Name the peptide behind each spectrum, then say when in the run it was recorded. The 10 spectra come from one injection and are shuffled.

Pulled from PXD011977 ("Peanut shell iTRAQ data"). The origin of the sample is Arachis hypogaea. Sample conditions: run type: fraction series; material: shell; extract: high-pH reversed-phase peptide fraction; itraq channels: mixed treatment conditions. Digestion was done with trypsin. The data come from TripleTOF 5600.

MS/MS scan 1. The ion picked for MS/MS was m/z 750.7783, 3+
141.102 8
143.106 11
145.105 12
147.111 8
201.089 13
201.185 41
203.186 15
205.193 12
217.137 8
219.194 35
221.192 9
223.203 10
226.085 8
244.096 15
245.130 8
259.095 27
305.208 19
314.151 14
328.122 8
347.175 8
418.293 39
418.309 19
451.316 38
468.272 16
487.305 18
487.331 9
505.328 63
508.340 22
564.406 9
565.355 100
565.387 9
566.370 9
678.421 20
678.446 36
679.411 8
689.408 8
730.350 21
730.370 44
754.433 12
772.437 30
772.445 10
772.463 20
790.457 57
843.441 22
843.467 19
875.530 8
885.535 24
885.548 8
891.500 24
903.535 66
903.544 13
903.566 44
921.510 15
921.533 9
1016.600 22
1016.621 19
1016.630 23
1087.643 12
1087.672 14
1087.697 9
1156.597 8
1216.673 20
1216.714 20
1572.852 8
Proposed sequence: (itraq8)-LSPSTLLAELNEIGGK(itraq8)
Match confidence: confident
Labelled peaks:
m/z 201.089: internal AE
m/z 418.293: b1
m/z 451.316: y1
m/z 505.328: b2
m/z 508.340: y2
m/z 565.355: y3
m/z 678.446: y4
m/z 689.408: b4
m/z 772.445: b5-18
m/z 790.457: b5
m/z 885.535: b6-18
m/z 903.535: y6-18
m/z 903.544: b6
m/z 921.533: y6
m/z 1016.600: y7-18
m/z 1016.630: b7
m/z 1087.672: b8
m/z 1216.673: y9-18
m/z 1216.714: b9
m/z 1572.852: b12
RT (min): 54.5

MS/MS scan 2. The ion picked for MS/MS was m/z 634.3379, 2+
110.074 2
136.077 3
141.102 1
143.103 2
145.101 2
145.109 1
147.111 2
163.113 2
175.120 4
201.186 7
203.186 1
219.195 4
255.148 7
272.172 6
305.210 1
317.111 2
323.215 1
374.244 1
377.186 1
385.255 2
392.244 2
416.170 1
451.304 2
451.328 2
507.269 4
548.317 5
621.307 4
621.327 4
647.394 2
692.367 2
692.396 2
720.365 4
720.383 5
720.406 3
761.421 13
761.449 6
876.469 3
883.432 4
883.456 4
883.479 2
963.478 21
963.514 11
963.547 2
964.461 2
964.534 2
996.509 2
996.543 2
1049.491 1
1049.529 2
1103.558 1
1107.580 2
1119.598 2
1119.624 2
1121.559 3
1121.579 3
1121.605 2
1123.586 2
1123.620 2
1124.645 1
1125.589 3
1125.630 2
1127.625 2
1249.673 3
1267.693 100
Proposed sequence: (itraq8)-SDNVYLPR
Match confidence: confident
Labelled peaks:
m/z 136.077: immonium Y
m/z 175.120: y1
m/z 255.148: y2-17
m/z 272.172: y2
m/z 385.255: y3
m/z 392.244: b1
m/z 507.269: b2
m/z 548.317: y4
m/z 621.307: b3
m/z 647.394: y5
m/z 720.383: b4
m/z 761.421: y6
m/z 876.469: y7
m/z 883.456: b5
m/z 996.543: b6
m/z 1267.693: parent
RT (min): 11.7

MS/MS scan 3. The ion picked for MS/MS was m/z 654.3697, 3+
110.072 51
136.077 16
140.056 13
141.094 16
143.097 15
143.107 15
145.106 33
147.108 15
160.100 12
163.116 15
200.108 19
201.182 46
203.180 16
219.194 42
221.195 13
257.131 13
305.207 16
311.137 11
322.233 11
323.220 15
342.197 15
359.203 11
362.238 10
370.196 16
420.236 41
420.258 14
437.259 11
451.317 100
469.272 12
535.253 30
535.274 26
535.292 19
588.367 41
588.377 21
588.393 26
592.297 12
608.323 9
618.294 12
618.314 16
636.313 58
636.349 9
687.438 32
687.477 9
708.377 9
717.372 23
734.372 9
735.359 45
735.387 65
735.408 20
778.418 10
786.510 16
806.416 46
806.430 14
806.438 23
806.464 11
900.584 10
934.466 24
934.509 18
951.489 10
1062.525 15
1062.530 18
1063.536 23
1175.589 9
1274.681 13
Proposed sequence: (itraq8)-DDTVAQQIVVHK(itraq8)
Match confidence: confident
Labelled peaks:
m/z 110.072: immonium H
m/z 420.236: b1
m/z 451.317: y1
m/z 469.272: internal QQIV
m/z 535.274: b2
m/z 588.377: y2
m/z 608.323: a3
m/z 618.294: b3-18
m/z 636.313: b3
m/z 687.438: y3
m/z 717.372: b4-18
m/z 735.387: b4
m/z 778.418: a5
m/z 786.510: y4
m/z 806.416: b5
m/z 934.466: b6
m/z 1062.530: b7
m/z 1063.536: b7 M+1
m/z 1274.681: b9
RT (min): 13.5

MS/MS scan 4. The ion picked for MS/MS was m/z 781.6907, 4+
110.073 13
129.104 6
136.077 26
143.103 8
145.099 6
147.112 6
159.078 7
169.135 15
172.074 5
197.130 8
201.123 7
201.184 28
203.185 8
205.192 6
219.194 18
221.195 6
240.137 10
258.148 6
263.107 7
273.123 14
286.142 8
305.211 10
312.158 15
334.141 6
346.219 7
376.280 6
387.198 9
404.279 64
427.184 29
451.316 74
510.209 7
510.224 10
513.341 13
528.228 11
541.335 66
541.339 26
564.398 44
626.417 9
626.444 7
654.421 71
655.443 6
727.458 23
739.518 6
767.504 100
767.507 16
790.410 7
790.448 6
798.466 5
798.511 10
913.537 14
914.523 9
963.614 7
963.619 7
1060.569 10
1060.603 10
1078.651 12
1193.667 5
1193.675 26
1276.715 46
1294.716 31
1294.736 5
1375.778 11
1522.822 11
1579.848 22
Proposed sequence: (itraq8)-VHILPVDDTVEGVTGNLFDAYLK(itraq8)
Match confidence: confident
Labelled peaks:
m/z 110.073: immonium H
m/z 136.077: immonium Y
m/z 201.123: internal TV
m/z 305.211: tag ion
m/z 334.141: internal FDA
m/z 376.280: a1
m/z 404.279: b1
m/z 427.184: internal PVDD
m/z 451.316: y1
m/z 513.341: a2
m/z 528.228: internal PVDDT
m/z 541.339: b2
m/z 564.398: y2
m/z 626.417: a3
m/z 654.421: b3
m/z 727.458: y3
m/z 767.507: b4
m/z 790.448: b12^2
m/z 798.511: y4
m/z 913.537: y5
m/z 963.619: b6
m/z 1060.603: y6
m/z 1078.651: b7
m/z 1193.675: b8
m/z 1276.715: b9-18
m/z 1294.736: b9
m/z 1375.778: b10-18
m/z 1522.822: b11
m/z 1579.848: b12
RT (min): 53.6

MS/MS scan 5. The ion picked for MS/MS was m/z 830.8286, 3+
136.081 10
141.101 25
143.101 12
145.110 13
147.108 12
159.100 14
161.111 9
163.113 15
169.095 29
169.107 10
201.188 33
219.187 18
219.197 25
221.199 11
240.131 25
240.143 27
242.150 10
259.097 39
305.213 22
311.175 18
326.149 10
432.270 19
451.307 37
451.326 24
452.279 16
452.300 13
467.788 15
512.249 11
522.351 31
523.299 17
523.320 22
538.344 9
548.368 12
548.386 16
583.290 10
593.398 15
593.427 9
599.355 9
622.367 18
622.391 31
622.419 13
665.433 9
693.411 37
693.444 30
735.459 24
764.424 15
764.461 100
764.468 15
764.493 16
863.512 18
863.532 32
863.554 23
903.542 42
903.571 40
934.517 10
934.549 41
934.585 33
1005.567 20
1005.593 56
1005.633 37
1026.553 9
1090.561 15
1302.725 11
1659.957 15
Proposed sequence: (itraq8)-FAVAAVAAPAAGTGGAPAAAAAK(itraq8)
Match confidence: confident
Labelled peaks:
m/z 242.150: internal AVA
m/z 305.213: tag ion
m/z 451.326: y1
m/z 452.279: b1
m/z 522.351: y2
m/z 523.320: b2
m/z 593.398: y3
m/z 622.391: b3
m/z 665.433: a4
m/z 693.411: b4
m/z 735.459: y5
m/z 764.461: b5
m/z 863.532: b6
m/z 903.571: y7
m/z 934.549: b7
m/z 1005.593: b8
RT (min): 23.0

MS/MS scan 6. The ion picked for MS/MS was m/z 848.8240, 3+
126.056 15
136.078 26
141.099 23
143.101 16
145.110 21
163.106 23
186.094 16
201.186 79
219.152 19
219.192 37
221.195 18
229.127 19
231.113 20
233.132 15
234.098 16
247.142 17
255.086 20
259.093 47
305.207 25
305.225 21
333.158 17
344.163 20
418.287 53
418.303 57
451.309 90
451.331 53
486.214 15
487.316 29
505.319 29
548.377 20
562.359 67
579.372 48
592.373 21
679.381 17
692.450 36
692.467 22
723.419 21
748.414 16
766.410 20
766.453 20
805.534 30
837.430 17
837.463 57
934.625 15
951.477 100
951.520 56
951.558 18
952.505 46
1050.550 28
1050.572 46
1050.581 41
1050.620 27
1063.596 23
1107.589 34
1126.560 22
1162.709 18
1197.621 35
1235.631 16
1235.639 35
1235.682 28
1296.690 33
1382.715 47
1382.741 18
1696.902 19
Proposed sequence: (itraq8)-LSSSSANVGQFVEEILQK(itraq8)
Match confidence: confident
Labelled peaks:
m/z 418.303: b1
m/z 451.309: y1
m/z 487.316: b2-18
m/z 505.319: b2
m/z 562.359: y2-17
m/z 579.372: y2
m/z 679.381: b4
m/z 692.467: y3
m/z 748.414: b5-18
m/z 766.410: b5
m/z 805.534: y4
m/z 837.463: b6
m/z 951.520: b7
m/z 1050.572: b8
m/z 1107.589: b9
m/z 1162.709: y7
m/z 1235.639: b10
m/z 1382.715: b11
RT (min): 56.0

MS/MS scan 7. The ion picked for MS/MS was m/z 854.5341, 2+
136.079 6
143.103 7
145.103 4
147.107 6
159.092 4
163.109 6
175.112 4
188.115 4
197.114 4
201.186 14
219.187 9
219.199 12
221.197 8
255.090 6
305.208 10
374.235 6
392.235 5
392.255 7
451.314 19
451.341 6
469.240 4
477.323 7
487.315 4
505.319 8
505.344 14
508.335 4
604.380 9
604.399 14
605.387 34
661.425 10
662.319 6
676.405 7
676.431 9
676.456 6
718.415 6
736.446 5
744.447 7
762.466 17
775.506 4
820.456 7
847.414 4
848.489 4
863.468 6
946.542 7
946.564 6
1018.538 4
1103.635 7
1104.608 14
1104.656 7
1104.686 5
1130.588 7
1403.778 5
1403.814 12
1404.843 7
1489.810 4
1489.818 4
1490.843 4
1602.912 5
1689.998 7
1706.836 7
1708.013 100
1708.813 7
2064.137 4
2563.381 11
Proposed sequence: (itraq8)-SLVGTPLMPGK(itraq8)
Match confidence: confident
Labelled peaks:
m/z 305.208: tag ion
m/z 392.235: b1
m/z 451.314: y1
m/z 477.323: a2
m/z 487.315: b2-18
m/z 505.319: b2
m/z 508.335: y2
m/z 604.399: b3
m/z 605.387: y3
m/z 661.425: b4
m/z 718.415: y4-18
m/z 736.446: y4
m/z 744.447: b5-18
m/z 762.466: b5
m/z 946.564: y6
m/z 1103.635: b8
m/z 1104.656: y8
m/z 1708.013: parent
RT (min): 22.2

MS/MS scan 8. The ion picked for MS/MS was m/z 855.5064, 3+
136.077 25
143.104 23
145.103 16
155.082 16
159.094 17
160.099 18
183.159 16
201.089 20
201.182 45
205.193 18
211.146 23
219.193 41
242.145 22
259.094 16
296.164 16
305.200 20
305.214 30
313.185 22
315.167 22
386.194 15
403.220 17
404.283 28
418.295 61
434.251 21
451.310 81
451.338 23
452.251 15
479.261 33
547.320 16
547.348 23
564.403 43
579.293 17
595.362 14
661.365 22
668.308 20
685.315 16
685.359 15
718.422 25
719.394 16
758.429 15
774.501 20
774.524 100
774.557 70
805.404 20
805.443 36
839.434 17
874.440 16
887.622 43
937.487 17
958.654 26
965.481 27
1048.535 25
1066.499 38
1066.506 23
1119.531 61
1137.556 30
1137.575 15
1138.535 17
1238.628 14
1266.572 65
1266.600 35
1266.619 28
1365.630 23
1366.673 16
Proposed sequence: (itraq8)-LEGGGSC(cam)TAEVLQALPLLK(itraq8)
Match confidence: confident
Labelled peaks:
m/z 305.214: tag ion
m/z 313.185: internal LQA
m/z 418.295: b1
m/z 451.310: y1
m/z 547.348: b2
m/z 564.403: y2
m/z 774.524: y4
m/z 805.443: b6
m/z 887.622: y5
m/z 958.654: y6
m/z 965.481: b7
m/z 1066.506: b8
m/z 1119.531: b9-18
m/z 1137.556: b9
m/z 1266.600: b10
RT (min): 49.4

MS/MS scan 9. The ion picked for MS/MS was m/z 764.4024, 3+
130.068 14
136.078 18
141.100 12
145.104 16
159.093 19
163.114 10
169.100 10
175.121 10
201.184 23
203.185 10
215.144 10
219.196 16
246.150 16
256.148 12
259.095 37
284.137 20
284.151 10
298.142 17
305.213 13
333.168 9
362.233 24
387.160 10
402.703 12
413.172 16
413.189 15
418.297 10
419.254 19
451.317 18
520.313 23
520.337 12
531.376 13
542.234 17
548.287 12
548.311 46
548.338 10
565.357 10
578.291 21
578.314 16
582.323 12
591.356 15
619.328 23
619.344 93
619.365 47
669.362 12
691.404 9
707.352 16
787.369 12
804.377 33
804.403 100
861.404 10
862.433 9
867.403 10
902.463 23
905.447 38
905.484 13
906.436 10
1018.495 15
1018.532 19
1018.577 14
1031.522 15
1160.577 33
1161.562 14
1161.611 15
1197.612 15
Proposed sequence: (itraq8)-GWAPWEEILTPEANFAR
Match confidence: confident
Labelled peaks:
m/z 159.093: immonium W
m/z 175.121: y1
m/z 298.142: internal PEA
m/z 305.213: tag ion
m/z 362.233: b1
m/z 402.703: y7^2
m/z 520.313: a2
m/z 548.311: b2
m/z 578.314: y5
m/z 591.356: a3
m/z 619.344: b3
m/z 707.352: y6
m/z 787.369: y7-17
m/z 804.403: y7
m/z 905.447: y8
m/z 1018.532: y9
m/z 1031.522: b6
m/z 1160.577: b7
RT (min): 55.4

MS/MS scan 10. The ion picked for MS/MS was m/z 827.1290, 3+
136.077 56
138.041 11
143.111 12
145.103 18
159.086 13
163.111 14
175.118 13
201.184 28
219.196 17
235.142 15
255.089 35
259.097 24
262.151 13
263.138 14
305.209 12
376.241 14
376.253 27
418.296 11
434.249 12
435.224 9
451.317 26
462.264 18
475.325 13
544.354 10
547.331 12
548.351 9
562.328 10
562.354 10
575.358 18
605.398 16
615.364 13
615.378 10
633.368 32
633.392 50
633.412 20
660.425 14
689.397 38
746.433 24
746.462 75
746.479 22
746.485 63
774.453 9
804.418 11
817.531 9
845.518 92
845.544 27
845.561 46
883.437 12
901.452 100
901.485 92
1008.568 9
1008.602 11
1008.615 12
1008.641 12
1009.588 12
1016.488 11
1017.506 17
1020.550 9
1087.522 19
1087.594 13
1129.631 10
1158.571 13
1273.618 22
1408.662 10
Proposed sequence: (itraq8)-AVSAIVYVVDAADPDNLSISR
Match confidence: confident
Labelled peaks:
m/z 136.077: immonium Y
m/z 175.118: y1
m/z 262.151: y2
m/z 376.253: b1
m/z 462.264: y4
m/z 475.325: b2
m/z 562.354: b3
m/z 575.358: y5
m/z 605.398: a4
m/z 615.378: b4-18
m/z 633.392: b4
m/z 689.397: y6
m/z 746.479: b5
m/z 804.418: y7
m/z 845.544: b6
m/z 901.485: y8
m/z 1008.602: b7
m/z 1016.488: y9
m/z 1087.522: y10
m/z 1158.571: y11
m/z 1273.618: y12
RT (min): 58.0